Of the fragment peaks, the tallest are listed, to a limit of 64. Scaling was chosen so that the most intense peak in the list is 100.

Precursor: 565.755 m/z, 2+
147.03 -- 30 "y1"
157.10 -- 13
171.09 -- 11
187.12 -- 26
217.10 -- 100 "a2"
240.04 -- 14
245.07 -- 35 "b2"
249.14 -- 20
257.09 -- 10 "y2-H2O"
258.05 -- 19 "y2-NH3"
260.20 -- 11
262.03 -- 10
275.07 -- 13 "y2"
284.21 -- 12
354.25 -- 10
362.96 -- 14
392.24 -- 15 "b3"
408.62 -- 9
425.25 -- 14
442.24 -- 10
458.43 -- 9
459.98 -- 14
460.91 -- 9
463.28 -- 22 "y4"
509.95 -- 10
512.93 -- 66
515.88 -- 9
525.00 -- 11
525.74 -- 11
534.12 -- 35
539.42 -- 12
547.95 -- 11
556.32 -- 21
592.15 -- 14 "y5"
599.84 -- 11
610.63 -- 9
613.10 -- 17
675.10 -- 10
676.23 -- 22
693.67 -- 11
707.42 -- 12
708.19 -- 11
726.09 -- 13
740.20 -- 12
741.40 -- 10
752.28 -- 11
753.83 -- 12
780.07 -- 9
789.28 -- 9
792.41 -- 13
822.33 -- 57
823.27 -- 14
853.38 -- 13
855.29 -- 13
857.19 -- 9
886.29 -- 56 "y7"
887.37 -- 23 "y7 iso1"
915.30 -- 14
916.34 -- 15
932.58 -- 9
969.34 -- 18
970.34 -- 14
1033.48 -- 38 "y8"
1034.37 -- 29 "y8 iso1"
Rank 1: PFFM[Oxidation]EGMQK - firm
Modified residues: oxidation on M4
Formula: C51H75N11O14S2
Theoretical neutral mass: 1129.4936 Da
Protein: Cell division protein FtsZ (ftsZ, D6GRV7)
Location: 136-144
Order not fixed by the main ion series: G6-M7

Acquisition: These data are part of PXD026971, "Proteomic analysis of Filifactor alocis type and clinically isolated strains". Sample species: Filifactor alocis. Plate-grown cells (FAA, anaerobic, 3 days) suspended in PBS, digested with PreOmics iST kit; nano-LC C18 (EASY-Spray) 110 min gradient, Orbitrap Fusion DDA, HCD ion trap MS/MS; pooled reference sample for Progenesis label-free quantification. Sample conditions: material: cells; medium: fastidious anaerobe agar; time: 3 days; extract: tryptic digest (PreOmics iST). The digestion used trypsin. The mass spectrometer used was Orbitrap Fusion, with HCD as the fragmentation method. Fragments were measured at unit resolution, so match them within 0.5 m/z.